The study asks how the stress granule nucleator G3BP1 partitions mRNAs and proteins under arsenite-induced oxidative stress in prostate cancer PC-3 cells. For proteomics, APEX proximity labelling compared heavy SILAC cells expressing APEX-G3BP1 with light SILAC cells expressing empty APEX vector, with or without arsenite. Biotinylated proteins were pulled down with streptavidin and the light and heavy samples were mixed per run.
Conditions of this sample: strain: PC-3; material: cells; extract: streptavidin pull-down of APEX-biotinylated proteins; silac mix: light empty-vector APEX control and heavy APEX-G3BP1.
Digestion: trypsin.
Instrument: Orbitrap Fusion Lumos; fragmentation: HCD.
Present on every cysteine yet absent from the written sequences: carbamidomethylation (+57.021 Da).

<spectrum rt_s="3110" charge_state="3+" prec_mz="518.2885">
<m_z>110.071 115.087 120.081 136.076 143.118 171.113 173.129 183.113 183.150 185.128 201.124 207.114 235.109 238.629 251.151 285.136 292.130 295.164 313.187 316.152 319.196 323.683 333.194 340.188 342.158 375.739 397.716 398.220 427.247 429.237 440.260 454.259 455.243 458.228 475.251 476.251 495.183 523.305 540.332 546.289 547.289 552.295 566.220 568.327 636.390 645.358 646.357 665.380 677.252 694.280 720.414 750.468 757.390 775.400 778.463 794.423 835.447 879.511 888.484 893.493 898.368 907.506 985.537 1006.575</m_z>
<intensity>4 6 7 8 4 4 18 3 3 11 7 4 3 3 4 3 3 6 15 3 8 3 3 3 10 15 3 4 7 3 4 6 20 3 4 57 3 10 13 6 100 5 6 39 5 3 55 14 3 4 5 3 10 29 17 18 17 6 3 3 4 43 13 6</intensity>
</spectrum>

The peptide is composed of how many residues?
The peptide has 13 residues.

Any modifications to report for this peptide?
Yes. Present: a heavy SILAC label on R13.

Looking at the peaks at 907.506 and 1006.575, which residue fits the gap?
The spacing comes out at 99.069. That corresponds to valine (V), residue mass 99.068.

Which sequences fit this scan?
LGFHLPLEVAYQR(+10)
Confidence: secure

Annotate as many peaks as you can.
185.128 = y1, 313.187 = y2, 476.251 = y3, 238.629 = y3^2+, 547.289 = y4, 646.357 = y5, 323.683 = y5^2+, 775.400 = y6, 888.484 = y7, 985.537 = y8, 171.113 = b2, 455.243 = b4, 568.327 = b5, 665.380 = b6, 333.194 = b6^2+, 778.463 = b7, 907.506 = b8, 454.259 = b8^2+, 1006.575 = b9, 757.390 = y6-H2O, 143.118 = a2, 427.247 = a4, 540.332 = a5, 750.468 = a7, 879.511 = a8, 207.114 = int AY-CO, 235.109 = int AY, 251.151 = int HL, 285.136 = int FH, 292.130 = int YQ, 340.188 = int PLE, 342.158 = int GFH, 398.220 = int FHL, 110.071 = imm H, 120.081 = imm F, 136.076 = imm Y

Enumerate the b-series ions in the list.
b2, b4, b5, b6, b7, b8 and b9.

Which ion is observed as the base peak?
m/z 547.289 corresponds to y4, i.e. the last 4 residues (AYQR), charge 1+.

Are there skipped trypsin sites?
It has none.

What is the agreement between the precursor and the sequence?
Compared with the calculated m/z (518.2885), the error amounts to 0.0 ppm.